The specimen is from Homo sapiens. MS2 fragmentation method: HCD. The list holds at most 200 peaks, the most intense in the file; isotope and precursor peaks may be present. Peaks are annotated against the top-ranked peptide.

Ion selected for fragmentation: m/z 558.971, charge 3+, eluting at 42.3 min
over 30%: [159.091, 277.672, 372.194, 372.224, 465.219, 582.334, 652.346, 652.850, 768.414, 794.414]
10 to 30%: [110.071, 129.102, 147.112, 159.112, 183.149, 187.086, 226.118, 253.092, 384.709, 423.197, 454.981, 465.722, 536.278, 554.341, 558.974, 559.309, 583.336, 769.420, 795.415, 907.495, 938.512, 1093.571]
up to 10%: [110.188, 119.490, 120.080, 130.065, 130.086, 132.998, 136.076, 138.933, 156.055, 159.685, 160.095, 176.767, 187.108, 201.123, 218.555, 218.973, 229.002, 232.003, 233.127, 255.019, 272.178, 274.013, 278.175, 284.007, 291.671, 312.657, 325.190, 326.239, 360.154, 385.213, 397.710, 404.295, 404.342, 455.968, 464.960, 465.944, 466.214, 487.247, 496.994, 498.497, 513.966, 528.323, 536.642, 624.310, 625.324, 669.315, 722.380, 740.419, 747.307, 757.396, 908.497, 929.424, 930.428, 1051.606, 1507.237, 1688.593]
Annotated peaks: y1 +K at 147.112, y3 +PQ at 372.224, y4 +D at 487.247, y5 +H at 624.310, y5 2+ at 312.657, y7 +GL at 794.414, y7 2+ at 397.710, y8 +I at 907.495, y9 +W at 1093.571, b3 +RSQ at 372.194, b5 +PI at 582.334, b5 2+ at 291.671, b6 +W at 768.414, b6 2+ at 384.709, b8 +IG at 938.512, b9 +L at 1051.606, b11 2+ +HD at 652.346, y1-H2O at 129.102, y1-NH3 at 130.086, a5 at 554.341, a6 at 740.419, precursor 3+ at 558.974, internal QP at 226.118, internal HD at 253.092, internal GLHD at 423.197, H immonium at 110.071, W immonium at 159.091, W immonium M+1 at 160.095, b6 2+ M+1 at 385.213, precursor 3+ M+1 at 559.309, b5 M+1 at 583.336, b11 2+ M+1 at 652.850, b6 M+1 at 769.420, y7 M+1 at 795.415, y8 M+1 at 908.497
Suggested sequence: RSQPIWIGLHDPQK
Conf.: 0.99
PTMs: none | Calculated monoisotopic mass: 1673.9002 Da | Explained intensity: 65% | Cleavages seen: 9 of 13 | Measured neutral mass: 1673.891 Da | Order not fixed by the main ion series: R1-Q3, P4-I5, P12-Q13